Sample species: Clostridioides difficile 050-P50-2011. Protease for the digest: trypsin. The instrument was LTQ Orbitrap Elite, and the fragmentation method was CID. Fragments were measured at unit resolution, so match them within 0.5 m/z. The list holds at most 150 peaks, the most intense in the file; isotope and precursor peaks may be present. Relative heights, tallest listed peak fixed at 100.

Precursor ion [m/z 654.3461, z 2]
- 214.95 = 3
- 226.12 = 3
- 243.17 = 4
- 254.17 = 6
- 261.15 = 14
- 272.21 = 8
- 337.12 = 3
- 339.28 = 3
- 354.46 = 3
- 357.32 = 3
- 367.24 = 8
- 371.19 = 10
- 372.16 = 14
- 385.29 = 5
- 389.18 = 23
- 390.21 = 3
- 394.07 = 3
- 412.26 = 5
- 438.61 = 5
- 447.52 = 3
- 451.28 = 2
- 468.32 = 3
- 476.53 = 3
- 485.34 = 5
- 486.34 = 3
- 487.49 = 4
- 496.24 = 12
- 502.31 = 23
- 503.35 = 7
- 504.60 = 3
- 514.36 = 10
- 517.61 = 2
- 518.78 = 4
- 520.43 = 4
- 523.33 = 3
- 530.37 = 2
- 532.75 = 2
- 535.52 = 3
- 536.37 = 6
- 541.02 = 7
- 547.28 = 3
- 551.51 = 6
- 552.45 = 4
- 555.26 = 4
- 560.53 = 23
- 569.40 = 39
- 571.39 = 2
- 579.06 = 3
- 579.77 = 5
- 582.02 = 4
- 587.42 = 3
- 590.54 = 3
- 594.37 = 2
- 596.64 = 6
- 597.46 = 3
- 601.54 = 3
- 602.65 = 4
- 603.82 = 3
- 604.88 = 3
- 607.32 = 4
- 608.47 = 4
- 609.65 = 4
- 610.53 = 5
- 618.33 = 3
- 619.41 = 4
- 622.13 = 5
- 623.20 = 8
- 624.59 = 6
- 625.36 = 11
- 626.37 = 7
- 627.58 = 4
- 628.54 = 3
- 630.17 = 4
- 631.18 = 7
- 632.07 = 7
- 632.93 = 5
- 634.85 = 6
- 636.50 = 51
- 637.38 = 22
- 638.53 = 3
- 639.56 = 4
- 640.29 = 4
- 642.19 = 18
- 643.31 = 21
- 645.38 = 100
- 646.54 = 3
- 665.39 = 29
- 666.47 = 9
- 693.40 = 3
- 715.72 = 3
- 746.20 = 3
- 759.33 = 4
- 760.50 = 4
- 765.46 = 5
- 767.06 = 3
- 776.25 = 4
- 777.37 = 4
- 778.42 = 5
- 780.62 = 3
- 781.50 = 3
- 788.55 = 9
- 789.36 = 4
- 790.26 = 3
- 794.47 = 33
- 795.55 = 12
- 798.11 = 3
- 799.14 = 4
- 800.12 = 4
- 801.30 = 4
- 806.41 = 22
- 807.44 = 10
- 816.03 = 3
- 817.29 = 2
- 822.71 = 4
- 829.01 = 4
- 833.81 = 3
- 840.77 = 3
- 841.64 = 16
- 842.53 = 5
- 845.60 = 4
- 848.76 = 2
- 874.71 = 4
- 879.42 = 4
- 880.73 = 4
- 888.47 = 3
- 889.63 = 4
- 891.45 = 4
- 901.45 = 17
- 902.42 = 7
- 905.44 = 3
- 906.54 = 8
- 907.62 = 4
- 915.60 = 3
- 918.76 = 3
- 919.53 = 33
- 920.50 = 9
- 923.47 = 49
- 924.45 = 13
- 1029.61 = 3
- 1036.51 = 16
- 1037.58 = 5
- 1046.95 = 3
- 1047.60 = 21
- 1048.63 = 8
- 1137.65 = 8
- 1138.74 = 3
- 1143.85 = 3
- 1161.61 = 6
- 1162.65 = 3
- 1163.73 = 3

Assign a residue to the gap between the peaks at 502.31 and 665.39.
The gap comes to 163.08. The residue that fits is tyrosine (Y), residue mass 163.06.

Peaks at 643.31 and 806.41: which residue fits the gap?
The residue matching the gap of 163.10 is tyrosine (Y), residue mass 163.06.

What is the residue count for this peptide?
It contains 11 residues.

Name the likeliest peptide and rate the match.
- GLTLEEYLQNK, probability 99%

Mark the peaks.
261.15 y2, 389.18 y3, 502.31 y4, 665.39 y5, 794.47 y6, 923.47 y7, 1036.51 y8, 1137.65 y9, 569.40 y9^2, 272.21 b3, 385.29 b4, 514.36 b5, 643.31 b6, 806.41 b7, 919.53 b8, 1047.60 b9, 1161.61 b10, 243.17 y2-18, 371.19 y3-18, 372.16 y3-17, 485.34 y4-17, 777.37 y6-17, 905.44 y7-18, 560.53 y9-18^2, 254.17 b3-18, 367.24 b4-18, 496.24 b5-18, 625.36 b6-18, 901.45 b8-18, 645.38 prec-18^2, 390.21 y3 13C, 503.35 y4 13C, 666.47 y5 13C, 795.55 y6 13C, 807.44 b7 13C, 902.42 b8-18 13C, 920.50 b8 13C, 924.45 y7 13C, 1037.58 y8 13C, 1048.63 b9 13C, 1138.74 y9 13C, 1162.65 b10 13C